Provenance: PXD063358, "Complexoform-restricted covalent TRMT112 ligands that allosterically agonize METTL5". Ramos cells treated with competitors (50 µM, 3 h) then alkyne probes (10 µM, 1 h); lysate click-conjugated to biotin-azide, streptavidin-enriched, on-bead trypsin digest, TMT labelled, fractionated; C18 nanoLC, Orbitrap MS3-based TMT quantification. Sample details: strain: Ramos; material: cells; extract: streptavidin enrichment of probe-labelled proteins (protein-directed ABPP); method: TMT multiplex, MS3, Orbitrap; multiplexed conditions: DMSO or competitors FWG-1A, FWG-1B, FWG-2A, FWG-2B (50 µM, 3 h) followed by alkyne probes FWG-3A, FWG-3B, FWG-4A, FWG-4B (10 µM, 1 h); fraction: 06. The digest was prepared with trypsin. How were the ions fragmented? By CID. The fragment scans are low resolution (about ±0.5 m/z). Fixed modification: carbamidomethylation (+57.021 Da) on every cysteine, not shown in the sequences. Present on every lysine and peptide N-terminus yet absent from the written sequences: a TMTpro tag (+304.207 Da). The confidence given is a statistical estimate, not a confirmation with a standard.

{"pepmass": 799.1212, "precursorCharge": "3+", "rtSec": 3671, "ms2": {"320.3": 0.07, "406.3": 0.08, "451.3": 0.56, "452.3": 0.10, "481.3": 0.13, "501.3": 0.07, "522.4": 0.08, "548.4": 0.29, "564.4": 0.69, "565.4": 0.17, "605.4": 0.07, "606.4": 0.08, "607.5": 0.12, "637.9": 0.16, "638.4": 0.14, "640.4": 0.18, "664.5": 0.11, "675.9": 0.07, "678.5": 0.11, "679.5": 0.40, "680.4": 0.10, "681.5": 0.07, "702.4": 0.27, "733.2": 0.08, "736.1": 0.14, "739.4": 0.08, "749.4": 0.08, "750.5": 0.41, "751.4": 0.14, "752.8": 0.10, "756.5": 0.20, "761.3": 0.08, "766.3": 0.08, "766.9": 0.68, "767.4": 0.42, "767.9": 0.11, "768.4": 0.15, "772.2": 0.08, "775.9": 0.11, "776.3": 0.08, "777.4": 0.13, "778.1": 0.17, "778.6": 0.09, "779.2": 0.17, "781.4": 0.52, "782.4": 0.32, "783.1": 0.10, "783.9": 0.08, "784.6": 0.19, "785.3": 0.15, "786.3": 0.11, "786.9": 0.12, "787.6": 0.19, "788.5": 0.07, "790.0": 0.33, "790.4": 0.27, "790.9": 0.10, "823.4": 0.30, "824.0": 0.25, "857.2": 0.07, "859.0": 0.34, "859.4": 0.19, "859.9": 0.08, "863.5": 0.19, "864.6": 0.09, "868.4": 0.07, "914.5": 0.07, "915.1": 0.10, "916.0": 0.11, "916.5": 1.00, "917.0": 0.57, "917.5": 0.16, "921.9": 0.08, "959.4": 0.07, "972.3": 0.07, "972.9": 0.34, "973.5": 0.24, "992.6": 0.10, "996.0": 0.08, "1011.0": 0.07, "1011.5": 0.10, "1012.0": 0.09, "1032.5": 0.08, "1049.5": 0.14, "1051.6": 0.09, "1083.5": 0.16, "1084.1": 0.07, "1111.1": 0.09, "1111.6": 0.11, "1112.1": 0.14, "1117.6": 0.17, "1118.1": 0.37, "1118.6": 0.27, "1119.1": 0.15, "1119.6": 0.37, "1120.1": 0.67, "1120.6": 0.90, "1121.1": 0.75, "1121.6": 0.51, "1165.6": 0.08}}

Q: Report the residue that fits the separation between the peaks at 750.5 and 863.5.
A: It works out to 113.0, which fits leucine or isoleucine (L/I) (residue mass 113.1).

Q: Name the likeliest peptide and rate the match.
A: TYKGSEEELADIK
Probability: 0.99

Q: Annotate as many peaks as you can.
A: b1 at 406.3; y1 at 451.3; y1 13C at 452.3; b3 2+ at 501.3; y2 at 564.4; y2 13C at 565.4; b6 2+ at 637.9; y3 at 679.5; y3 13C at 680.4; b7 2+ at 702.4; y4 at 750.5; y4 13C at 751.4; b8 2+ at 766.9; b9 2+ at 823.4; b10 2+ at 859.0; y5 at 863.5; y5 13C at 864.6; b11 2+ at 916.5; b12 2+ at 972.9; y6 at 992.6; y12 2+ at 996.0

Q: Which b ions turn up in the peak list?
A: b1, b3, b6, b7, b8, b9, b10, b11 and b12.

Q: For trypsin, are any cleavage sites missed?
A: After K3; 1 in total.

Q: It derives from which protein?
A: DnaJ homolog subfamily C member 9 (DNAJC9, Q8WXX5), residues 119 to 131.

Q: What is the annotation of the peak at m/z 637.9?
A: It is b6 2+ at m/z 637.9: the first 6 residues (TYKGSE), charge 2+.